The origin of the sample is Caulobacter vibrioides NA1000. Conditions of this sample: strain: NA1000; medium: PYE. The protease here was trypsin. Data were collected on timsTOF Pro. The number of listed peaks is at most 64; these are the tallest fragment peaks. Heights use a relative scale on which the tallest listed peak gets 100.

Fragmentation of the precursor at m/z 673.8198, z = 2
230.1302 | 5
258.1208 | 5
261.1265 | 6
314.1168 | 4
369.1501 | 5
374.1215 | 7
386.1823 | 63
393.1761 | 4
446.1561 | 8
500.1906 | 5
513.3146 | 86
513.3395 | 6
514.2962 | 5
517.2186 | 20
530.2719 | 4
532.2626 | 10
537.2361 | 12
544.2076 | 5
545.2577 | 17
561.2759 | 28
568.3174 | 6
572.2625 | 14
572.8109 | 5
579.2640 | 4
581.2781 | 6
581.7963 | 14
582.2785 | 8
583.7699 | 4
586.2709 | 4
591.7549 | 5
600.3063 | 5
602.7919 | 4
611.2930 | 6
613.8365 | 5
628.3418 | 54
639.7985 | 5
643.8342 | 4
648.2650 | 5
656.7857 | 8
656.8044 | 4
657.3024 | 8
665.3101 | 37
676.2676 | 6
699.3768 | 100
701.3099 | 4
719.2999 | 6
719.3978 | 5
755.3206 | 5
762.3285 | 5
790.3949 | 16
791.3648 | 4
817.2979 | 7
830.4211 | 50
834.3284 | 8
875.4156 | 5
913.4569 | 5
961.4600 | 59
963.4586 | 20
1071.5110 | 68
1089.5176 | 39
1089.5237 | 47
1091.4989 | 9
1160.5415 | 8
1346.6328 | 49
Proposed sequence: WAQMMADPVAAR [99%]
Modifications: none
Molecular formula: C58H91N17O16S2
Intensity explained: 67%
Bond coverage: 7 of 11
Species: Caulobacter vibrioides
Observed mass: 1345.625 Da
Peak annotations: 230.1302: a2; 258.1208: b2; 386.1823: b3; 500.1906: b4-NH3; 513.3146: y5; 517.2186: b4; 545.2577: y10++; 572.2625: y11-NH3++; 628.3418: y6; 648.2650: b5; 665.3101: prec-NH3++; 699.3768: y7; 719.2999: b6; 817.2979: b7-NH3; 830.4211: y8; 834.3284: b7; 961.4600: y9; 1071.5110: y10-H2O; 1089.5176: y10; 1160.5415: y11; 1346.6328: prec